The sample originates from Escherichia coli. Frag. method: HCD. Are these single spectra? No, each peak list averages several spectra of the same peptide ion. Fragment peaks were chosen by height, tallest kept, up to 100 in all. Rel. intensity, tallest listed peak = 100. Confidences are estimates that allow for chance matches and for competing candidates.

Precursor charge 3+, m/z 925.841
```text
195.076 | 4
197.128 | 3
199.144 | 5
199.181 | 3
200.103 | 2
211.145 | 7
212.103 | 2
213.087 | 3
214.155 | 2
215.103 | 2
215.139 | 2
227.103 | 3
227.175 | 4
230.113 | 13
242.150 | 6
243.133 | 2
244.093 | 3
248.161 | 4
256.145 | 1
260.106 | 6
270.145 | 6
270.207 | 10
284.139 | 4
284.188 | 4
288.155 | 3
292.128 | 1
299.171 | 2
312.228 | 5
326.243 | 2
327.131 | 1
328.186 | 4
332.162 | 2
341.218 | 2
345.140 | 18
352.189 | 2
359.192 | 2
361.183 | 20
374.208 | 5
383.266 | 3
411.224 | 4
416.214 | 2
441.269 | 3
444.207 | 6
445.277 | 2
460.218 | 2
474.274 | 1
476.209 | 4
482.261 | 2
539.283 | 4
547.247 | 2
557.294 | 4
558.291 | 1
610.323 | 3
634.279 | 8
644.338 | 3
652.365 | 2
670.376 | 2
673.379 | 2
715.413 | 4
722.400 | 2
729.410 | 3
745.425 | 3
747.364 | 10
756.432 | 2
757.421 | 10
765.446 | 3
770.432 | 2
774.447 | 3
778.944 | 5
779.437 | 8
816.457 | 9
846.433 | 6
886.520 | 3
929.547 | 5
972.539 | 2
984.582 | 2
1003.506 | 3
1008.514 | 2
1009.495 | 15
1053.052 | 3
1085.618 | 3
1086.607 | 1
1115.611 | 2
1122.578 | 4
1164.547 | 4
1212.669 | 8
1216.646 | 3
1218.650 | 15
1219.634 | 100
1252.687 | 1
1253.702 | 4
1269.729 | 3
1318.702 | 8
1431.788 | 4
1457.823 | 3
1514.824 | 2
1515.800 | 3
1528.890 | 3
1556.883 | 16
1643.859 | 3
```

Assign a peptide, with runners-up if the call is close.
SSLAERLKSLMQLVPIYVLSAN(+0.98)GER 99%

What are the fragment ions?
[(361.183, "y3"), (476.209, "y4"), (547.247, "y5"), (634.279, "y6"), (747.364, "y7"), (846.433, "y8"), (1009.495, "y9"), (1122.578, "y10"), (1219.634, "y11"), (610.323, "y11++"), (1318.702, "y12"), (1431.788, "y13"), (288.155, "b3"), (359.192, "b4"), (644.338, "b6"), (757.421, "b7"), (972.539, "b9"), (1457.823, "b13"), (729.410, "b13++"), (1556.883, "b14"), (778.944, "b14++"), (270.145, "b3-H2O"), (770.432, "b14-NH3++"), (1528.890, "a14"), (197.128, "internal-VP"), (211.145, "internal-PI"), (214.155, "internal-QL-CO"), (242.150, "internal-QL"), (244.093, "internal-AN(+0.98)G"), (260.106, "internal-MQ"), (332.162, "internal-SLM"), (341.218, "internal-QLV"), (374.208, "internal-PIY"), (460.218, "internal-SLMQ"), (779.437, "b14++ M+1")]

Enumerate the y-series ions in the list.
y3, y4, y5, y6, y7, y8, y9, y10, y11, y12 and y13.